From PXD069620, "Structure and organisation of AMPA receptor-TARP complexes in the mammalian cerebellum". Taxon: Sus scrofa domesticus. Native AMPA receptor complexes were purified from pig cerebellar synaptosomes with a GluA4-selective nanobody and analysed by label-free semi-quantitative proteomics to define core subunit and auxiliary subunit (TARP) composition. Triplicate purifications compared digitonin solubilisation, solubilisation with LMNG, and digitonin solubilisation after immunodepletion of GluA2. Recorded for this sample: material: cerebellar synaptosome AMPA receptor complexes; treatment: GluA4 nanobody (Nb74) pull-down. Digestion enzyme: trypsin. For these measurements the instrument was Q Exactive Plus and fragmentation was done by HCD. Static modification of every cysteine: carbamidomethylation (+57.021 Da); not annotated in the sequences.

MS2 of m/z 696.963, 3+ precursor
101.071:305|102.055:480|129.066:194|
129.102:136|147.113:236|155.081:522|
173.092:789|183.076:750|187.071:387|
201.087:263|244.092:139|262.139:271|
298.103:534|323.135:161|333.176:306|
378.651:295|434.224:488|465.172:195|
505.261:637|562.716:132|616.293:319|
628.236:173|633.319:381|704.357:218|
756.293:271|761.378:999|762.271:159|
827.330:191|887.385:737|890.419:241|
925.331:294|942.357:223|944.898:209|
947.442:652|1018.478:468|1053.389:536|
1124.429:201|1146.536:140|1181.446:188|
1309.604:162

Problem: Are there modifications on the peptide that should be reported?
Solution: No, none to report.

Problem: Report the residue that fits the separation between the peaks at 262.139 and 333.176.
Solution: The observed gap, 71.037, agrees with the residue mass of alanine (A), 71.037.

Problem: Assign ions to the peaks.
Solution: 101.071 (immonium Q); 102.055 (a1); 129.066 (internal AG); 129.102 (y1-H2O); 147.113 (y1); 173.092 (a2); 183.076 (b2-H2O); 187.071 (internal AD); 201.087 (b2); 244.092 (internal GEG); 262.139 (y2); 298.103 (b3-H2O); 333.176 (y3); 434.224 (y4); 465.172 (internal PDDH); 505.261 (y5); 562.716 (b10-H2O++); 616.293 (y6-NH3); 628.236 (internal PDDHY); 633.319 (y6); 704.357 (y7); 756.293 (internal PDDHYQ); 761.378 (y8); 762.271 (b7-H2O); 887.385 (y17++); 890.419 (y9); 925.331 (b8-H2O); 944.898 (y18++); 947.442 (y10); 1018.478 (y11); 1053.389 (b9-H2O); 1124.429 (b10-H2O); 1146.536 (y12); 1181.446 (b11-H2O); 1309.604 (y13)

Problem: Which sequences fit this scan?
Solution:
1. EADPDDHYQAGEGAQATADK - 0.99

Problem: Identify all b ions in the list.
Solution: b2.

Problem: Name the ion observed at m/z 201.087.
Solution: m/z 201.087 corresponds to b2, i.e. the first 2 residues (EA), charge 1+.

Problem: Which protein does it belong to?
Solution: Inositol 1,4,5-trisphosphate receptor (ITPR1, A0A8D1A129), residues 1942 to 1961 (not unique: other genes encoding it, 5).